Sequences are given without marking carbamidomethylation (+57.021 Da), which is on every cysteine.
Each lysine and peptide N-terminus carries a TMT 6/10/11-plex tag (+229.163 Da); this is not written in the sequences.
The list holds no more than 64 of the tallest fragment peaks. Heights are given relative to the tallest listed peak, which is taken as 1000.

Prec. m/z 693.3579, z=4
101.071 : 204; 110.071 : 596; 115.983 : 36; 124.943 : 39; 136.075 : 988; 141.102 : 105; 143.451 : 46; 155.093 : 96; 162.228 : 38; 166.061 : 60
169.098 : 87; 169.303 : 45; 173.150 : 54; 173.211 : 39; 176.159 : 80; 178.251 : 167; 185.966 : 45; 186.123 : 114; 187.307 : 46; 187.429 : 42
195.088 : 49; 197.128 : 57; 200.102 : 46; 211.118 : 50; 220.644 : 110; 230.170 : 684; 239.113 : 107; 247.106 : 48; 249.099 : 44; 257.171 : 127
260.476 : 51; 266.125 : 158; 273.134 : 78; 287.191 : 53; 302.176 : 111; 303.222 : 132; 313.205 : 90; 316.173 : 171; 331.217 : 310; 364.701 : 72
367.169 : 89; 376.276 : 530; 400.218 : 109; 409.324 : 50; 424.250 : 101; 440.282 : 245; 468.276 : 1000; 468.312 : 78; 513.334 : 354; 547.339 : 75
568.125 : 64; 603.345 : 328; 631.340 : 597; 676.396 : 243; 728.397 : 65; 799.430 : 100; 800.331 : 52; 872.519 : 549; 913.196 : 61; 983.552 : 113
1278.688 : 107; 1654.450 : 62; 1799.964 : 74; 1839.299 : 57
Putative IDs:
#1 THYPAQQGEYQTHQPVYHK, 99%
Modifications: only the fixed ones | Chemical formula: C120[13C]8H186N32[15N]2O35 | Calculated mass: 2769.4029 Da | Mass error: -0.1 ppm | Bond coverage: 9 of 18 | Protein match: BAG family molecular chaperone regulator 3 (BAG3, O95817) | Location: 231-249 | Observed mass: 2769.402 Da | Stretches of unproven order: Q6-Q14, P15-V16
Labelled peaks:
101.071,Imm-Q
110.071,Imm-H
136.075,Imm-Y
141.102,int PA-CO
169.098,int PA
197.128,int PV
200.102,int AQ
211.118,int TH-CO
230.170,intact tag
239.113,int TH
257.171,y2++
266.125,int HQ
303.222,a1
316.173,b3++
331.217,b1
364.701,b4++
367.169,int QTH
376.276,y1
400.218,b5++
440.282,a2
468.276,b2
513.334,y2
603.345,a3
631.340,b3
676.396,y3
728.397,b4
799.430,b5
872.519,y5
983.552,y6-NH3

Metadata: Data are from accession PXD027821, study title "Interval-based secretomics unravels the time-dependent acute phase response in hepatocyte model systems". The sample was obtained from Homo sapiens. Proteins were subjected to digestion with trypsin. The instrument in this experiment was Q Exactive.